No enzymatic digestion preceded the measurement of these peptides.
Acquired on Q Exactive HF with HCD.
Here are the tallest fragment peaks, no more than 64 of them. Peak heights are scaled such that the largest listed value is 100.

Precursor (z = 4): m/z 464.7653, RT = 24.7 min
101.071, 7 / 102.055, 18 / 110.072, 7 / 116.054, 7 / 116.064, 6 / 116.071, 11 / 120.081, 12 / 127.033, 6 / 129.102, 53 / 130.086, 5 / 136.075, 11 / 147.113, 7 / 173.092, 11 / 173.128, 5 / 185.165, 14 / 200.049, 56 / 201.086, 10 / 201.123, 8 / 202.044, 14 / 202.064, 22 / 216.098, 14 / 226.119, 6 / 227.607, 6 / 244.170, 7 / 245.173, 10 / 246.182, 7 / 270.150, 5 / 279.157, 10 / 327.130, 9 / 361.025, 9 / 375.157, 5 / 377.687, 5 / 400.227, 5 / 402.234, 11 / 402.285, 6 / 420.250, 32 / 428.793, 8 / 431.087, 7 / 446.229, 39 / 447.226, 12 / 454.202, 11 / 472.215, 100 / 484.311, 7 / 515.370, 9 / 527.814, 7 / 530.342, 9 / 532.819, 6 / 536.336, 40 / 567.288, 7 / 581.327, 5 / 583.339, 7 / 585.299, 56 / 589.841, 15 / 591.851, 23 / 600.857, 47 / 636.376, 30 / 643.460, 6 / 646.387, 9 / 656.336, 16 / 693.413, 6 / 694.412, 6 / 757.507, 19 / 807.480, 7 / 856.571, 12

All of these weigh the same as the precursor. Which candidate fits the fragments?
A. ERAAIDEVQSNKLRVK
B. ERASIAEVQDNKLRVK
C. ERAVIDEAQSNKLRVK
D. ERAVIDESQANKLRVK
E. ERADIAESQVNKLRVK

Which one? E, ERADIAESQVNKLRVK. b and y ions matched: 9 for A, 7 for B, 6 for C, 6 for D and 14 for E.

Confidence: confident, 99%
Annotated peaks: 472.215: b4; 585.299: b5; 129.102: y1-H2O; 600.857: y10²⁺; 536.336: y9²⁺; 636.376: y11²⁺; 591.851: y10-H2O²⁺; 757.507: y6; 102.055: a1; 656.336: b6; 216.098: internal SQ; 856.571: y7; 173.092: internal AE-CO; 454.202: b4-H2O; 201.086: internal AE; 515.370: y4; 428.793: y7²⁺; 101.071: Imm-Q; 147.113: y1; 484.311: y8-NH3²⁺; 246.182: y2; 567.288: b5-H2O; 227.607: b4-H2O²⁺; 643.460: y5; 402.285: y3; 130.086: y1-NH3